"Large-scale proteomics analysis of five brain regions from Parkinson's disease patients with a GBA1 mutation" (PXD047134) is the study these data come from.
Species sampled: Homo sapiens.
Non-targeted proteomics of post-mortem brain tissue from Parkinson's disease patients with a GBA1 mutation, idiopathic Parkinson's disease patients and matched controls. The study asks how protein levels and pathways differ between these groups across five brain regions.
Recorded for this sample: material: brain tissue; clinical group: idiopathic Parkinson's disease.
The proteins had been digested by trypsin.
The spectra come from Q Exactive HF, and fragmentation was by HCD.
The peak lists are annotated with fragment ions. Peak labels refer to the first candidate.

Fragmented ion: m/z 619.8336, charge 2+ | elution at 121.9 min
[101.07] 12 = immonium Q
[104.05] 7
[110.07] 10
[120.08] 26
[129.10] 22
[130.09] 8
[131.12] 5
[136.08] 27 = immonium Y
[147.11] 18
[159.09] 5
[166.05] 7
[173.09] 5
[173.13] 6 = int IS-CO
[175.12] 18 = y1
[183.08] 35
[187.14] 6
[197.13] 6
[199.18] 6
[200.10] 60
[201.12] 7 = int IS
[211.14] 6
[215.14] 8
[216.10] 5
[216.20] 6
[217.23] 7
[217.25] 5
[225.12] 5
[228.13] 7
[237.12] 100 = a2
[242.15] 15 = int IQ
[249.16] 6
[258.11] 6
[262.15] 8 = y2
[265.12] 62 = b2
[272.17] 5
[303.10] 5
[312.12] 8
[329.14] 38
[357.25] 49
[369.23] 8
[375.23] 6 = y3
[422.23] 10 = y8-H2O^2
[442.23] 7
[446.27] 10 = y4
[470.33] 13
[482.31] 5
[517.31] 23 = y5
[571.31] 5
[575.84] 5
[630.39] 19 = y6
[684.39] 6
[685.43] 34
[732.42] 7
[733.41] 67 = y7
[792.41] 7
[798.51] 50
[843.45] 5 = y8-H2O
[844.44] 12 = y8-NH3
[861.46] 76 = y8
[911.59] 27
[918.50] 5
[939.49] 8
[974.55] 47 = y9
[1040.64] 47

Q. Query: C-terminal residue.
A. Arginine (R).

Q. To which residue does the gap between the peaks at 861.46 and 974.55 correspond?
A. Here the gap is 113.09, a match for leucine or isoleucine (L/I) with its residue mass of 113.08.

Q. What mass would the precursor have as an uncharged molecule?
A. In daltons, 1237.653, from (m/z − 1.00728) × 2.

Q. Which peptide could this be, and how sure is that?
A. TYIQCIAAISR
Assignment confidence: 0.99